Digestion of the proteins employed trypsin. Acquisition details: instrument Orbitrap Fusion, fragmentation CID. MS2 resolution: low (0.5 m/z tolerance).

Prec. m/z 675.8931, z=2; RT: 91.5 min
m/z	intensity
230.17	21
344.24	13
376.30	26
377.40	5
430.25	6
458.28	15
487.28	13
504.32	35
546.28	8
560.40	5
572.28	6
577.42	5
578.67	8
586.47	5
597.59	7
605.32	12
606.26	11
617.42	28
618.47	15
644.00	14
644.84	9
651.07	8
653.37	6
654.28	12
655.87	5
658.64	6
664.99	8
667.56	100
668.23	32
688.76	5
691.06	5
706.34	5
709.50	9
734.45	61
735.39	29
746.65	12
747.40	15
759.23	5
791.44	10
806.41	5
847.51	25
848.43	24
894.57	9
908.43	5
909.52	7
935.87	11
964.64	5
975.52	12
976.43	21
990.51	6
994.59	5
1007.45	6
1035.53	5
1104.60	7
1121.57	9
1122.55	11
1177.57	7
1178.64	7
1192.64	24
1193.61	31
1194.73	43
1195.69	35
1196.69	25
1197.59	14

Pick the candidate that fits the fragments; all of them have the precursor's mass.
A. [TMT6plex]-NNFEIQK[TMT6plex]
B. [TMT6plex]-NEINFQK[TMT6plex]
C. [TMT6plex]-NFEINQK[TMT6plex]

A fits best.

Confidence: very strong
Annotation: 734.45 [b4] | 504.32 [y2] | 735.39 [b4 13C] | 617.42 [y3] | 376.30 [y1] | 847.51 [b5] | 458.28 [b2] | 618.47 [y3 13C] | 344.24 [b1] | 487.28 [y2-NH3] | 975.52 [b6] | 605.32 [b3] | 990.51 [y6-NH3] | 430.25 [a2] | 1007.45 [y6] | 377.40 [y1 13C] | 577.42 [a3] | 706.34 [a4]